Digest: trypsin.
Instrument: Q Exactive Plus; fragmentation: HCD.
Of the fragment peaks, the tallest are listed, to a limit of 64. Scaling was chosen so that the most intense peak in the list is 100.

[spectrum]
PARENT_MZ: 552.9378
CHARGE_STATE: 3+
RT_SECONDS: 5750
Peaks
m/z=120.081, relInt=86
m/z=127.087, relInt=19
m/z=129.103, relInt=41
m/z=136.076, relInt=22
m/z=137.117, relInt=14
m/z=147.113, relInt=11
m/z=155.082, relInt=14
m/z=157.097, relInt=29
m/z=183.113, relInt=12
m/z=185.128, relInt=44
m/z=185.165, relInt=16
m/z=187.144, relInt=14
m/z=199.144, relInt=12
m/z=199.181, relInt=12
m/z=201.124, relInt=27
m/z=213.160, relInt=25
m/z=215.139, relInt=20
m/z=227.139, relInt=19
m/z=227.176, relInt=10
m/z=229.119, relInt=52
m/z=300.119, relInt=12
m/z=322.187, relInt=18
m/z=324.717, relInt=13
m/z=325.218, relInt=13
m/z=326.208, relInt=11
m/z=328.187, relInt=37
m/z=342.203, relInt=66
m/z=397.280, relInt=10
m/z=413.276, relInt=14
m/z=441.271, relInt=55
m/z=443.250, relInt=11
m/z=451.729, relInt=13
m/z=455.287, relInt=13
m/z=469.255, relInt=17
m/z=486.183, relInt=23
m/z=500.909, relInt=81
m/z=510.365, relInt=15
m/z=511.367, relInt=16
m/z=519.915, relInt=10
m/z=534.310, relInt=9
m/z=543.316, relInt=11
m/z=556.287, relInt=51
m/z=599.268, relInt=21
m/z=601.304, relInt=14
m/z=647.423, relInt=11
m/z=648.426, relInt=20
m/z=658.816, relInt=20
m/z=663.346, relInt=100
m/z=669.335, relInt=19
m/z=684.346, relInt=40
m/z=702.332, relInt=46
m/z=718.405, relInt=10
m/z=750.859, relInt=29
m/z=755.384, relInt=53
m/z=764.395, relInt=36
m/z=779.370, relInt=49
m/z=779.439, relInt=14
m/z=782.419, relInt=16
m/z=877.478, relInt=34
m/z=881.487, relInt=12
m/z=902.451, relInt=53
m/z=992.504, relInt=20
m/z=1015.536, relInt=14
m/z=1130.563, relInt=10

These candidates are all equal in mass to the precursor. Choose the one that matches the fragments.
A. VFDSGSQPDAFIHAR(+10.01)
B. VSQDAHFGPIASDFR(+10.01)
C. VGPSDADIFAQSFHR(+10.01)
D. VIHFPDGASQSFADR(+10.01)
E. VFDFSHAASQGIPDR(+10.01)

It is C, VGPSDADIFAQSFHR(+10.01).

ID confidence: secure
Assigned peaks:
120.08  Imm-F
500.91  y13^3+
755.38  y6
902.45  y7
556.29  y4
779.37  y14^2+
702.33  y12^2+
185.13  y1
129.10  a2
684.35  y5
750.86  y13^2+
157.10  b2
486.18  int PSDAD
599.27  int PSDADI
658.82  y11^2+
322.19  y2
469.26  y3
601.30  y10^2+
1015.54  y8
451.73  y7^2+
300.12  int PSD
1130.56  y9
519.92  y14^3+